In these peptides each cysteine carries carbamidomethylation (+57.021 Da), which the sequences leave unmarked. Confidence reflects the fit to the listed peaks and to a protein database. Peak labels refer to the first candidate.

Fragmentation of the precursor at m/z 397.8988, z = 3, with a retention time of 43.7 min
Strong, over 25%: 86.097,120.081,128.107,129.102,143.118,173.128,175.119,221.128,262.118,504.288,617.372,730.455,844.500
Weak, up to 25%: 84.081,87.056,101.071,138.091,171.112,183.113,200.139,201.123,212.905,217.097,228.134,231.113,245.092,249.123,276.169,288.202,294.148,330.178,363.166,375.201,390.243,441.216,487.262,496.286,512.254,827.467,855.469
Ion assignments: 175.119 is y1, 390.243 is y3, 504.288 is y4, 617.372 is y5, 730.455 is y6, 844.500 is y7, 496.286 is y8++, 201.123 is b2, 487.262 is y4-NH3, 827.467 is y7-NH3, 183.113 is b2-H2O, 330.178 is b3-H2O, 173.128 is a2, 200.139 is NL-CO internal, 221.128 is TF-CO internal, 228.134 is NL internal, 231.113 is TF-H2O internal, 249.123 is TF internal, 262.118 is FN internal, 363.166 is TFN internal, 375.201 is FNL internal, 84.081 is Imm-K-NH3, 86.097 is Imm-L/I, 87.056 is Imm-N, 120.081 is Imm-F
Best hit: VTFNLINSKR - near certain
Mods: none
Elemental formula: C53H90N16O15
Theoretical neutral mass: 1190.6772 Da
Precursor mass error: -2.2 ppm
Matched intensity: 75%
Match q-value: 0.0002
Species: Dreissena polymorpha
Precursor neutral mass: 1190.675 Da

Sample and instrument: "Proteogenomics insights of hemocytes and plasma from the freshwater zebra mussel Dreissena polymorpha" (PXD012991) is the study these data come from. This one is from Dreissena polymorpha. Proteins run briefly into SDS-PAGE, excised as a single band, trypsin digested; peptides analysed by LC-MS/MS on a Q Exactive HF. The proteins underwent trypsin digestion.